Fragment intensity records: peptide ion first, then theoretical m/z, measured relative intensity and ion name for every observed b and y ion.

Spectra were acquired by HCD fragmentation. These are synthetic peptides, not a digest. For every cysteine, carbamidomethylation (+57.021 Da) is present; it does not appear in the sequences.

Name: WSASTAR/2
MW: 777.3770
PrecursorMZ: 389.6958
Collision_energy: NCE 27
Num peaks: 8
175.119 8 y1
217.622 1 y4(2+)
246.156 6 y2
274.119 6 b2
347.204 7 y3
434.236 36 y4
505.273 64 y5
592.305 100 y6

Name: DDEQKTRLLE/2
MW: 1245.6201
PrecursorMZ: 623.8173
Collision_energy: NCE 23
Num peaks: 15
148.060 21 y1
231.061 13 b2
261.145 14 y2
360.104 13 b3
444.269 18 y7(2+)
488.162 12 b4
493.749 28 b8(2+)
508.790 40 y8(2+)
530.330 9 y4
550.291 100 b9(2+)
566.304 53 y9(2+)
631.377 35 y5
759.472 16 y6
887.531 8 y7
986.490 6 b8

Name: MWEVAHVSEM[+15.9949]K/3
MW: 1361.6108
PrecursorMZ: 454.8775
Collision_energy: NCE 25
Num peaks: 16
147.113 4 y1
294.148 9 y2
318.127 13 b2
373.679 8 y6(2+)
377.671 3 b6(2+)
409.197 9 y7(2+)
447.170 1 b3
458.731 13 y8(2+)
510.223 13 y4
523.253 62 y9(2+)
609.291 12 y5
616.292 100 y10(2+)
746.350 8 y6
817.387 10 y7
916.456 8 y8
1045.498 2 y9

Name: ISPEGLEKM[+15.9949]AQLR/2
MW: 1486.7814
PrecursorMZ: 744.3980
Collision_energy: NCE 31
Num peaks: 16
175.119 8 y1
201.123 4 b2
288.203 3 y2
484.240 1 b5
487.299 2 y4
531.292 15 y9(2+)
595.814 6 y10(2+)
634.334 7 y5
644.340 100 y11(2+)
687.856 31 y12(2+)
726.367 2 b7
762.429 7 y6
891.472 11 y7
1004.556 2 y8
1061.577 11 y9
1287.673 6 y11

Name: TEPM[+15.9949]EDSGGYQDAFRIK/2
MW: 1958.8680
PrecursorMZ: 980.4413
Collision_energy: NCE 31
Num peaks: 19
147.113 4 y1
231.098 13 b2
260.197 3 y2
416.298 10 y3
563.366 9 y4
621.317 5 y11(2+)
634.404 34 y5
743.352 6 y13(2+)
749.430 14 y6
816.870 11 y14(2+)
865.396 100 y15(2+)
877.489 15 y7
1040.552 9 y8
1154.595 26 y10
1241.627 38 y11
1356.654 21 y12
1485.697 25 y13
1632.732 3 y14
1729.785 4 y15

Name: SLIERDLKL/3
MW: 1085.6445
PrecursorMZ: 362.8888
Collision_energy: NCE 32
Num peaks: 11
132.102 57 y1
201.123 33 b2
260.197 56 y2
300.179 16 b5(2+)
314.207 6 b3
373.281 9 y3
387.229 37 y6(2+)
443.771 31 y7(2+)
599.351 76 b5
773.452 100 y6
886.536 17 y7

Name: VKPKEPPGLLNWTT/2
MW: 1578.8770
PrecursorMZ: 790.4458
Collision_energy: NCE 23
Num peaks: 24
221.113 6 y2
228.171 36 b2
407.193 8 y3
453.318 3 b4
521.235 5 y4
530.332 3 b10(2+)
582.361 19 b5
587.353 17 b11(2+)
634.320 3 y5
676.864 100 y12(2+)
679.414 3 b6
680.393 38 b12(2+)
730.917 48 b13(2+)
740.912 5 y13(2+)
833.488 2 b8
901.478 5 y8
946.572 13 b9
998.531 37 y9
1059.656 19 b10
1127.573 3 y10
1173.699 25 b11
1255.668 1 y11
1352.721 57 y12
1359.778 6 b12

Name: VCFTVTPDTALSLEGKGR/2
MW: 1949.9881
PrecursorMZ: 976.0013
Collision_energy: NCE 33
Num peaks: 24
175.119 3 y1
232.140 5 y2
260.106 54 b2
360.235 1 y3
407.175 12 b3
417.257 18 y4
508.222 17 b4
546.299 5 y5
607.291 4 b5
622.336 8 y12(2+)
659.383 4 y6
672.859 6 y13(2+)
708.339 3 b6
746.416 10 y7
846.452 4 y16(2+)
859.500 7 y8
930.537 7 y9
1031.584 23 y10
1146.611 6 y11
1243.664 100 y12
1344.712 48 y13
1443.780 14 y14
1544.828 8 y15
1691.896 3 y16

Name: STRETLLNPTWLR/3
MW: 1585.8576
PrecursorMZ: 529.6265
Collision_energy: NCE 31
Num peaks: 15
175.119 18 y1
288.143 5 b5(2+)
288.203 6 y2
336.695 32 y5(2+)
344.685 4 b6(2+)
393.716 4 y6(2+)
458.248 3 b8(2+)
474.282 22 y3
575.330 18 y4
672.383 100 y5
688.362 69 b6
786.426 24 y6
801.446 42 b7
899.510 5 y7
915.489 28 b8

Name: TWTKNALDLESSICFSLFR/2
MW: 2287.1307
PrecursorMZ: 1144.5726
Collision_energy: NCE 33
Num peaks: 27
175.119 23 y1
288.134 68 b2
322.187 5 y2
389.182 28 b3
435.271 12 y3
517.277 5 b4
522.303 24 y4
631.320 33 b5
669.372 19 y5
702.357 37 b6
815.441 14 b7
829.403 41 y6
829.416 41 y14(2+)
930.468 22 b8
942.487 22 y7
950.485 45 y16(2+)
1001.009 37 y17(2+)
1029.519 32 y8
1043.552 4 b9
1094.049 4 y18(2+)
1116.551 89 y9
1245.593 77 y10
1358.677 100 y11
1473.704 94 y12
1586.788 49 y13
1657.825 32 y14
1771.868 26 y15